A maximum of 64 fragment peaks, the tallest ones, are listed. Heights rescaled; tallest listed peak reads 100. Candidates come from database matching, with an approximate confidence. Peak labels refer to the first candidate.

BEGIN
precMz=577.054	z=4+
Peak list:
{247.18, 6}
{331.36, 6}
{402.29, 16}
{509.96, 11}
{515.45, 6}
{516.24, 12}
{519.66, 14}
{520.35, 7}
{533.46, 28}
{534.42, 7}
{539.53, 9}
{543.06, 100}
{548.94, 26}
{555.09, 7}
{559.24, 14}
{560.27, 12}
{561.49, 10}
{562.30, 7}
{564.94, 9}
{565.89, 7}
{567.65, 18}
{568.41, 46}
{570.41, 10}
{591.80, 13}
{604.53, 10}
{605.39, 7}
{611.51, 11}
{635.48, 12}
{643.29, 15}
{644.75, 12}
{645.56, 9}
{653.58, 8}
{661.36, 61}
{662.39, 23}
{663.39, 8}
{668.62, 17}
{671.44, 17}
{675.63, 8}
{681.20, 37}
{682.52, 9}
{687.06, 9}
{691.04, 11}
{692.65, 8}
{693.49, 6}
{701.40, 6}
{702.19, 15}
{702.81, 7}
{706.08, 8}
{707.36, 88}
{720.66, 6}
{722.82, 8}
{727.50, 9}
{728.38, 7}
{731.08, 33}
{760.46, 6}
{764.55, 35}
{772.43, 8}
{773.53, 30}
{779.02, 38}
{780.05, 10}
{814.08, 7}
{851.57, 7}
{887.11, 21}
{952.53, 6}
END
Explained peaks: 247.18 b2+; 331.36 y6++; 402.29 y3+; 533.46 y4+; 534.42 y4+ M+1; 543.06 b10-H2O++; 604.53 y5+; 661.36 y6+; 662.39 y6+ M+1; 722.82 b13++; 760.46 y7+; 764.55 b14-H2O++; 773.53 b14++; 851.57 b16++; 887.11 b17++; 952.53 b18++
Candidate: FVDLSNKIQGDVQTVGAMVQR [90%]
Elemental formula: C99H165N29O32S
Monoisotopic mass: 2304.1896 Da
Explained intensity: 35%
Precursor neutral mass: 2304.187 Da

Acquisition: The specimen is from Magallana gigas. The sample: material: gill mitochondria; extract: phosphoprotein-enriched mitochondrial proteins. Cleaved with trypsin. Fragment m/z values are accurate only to about 0.5.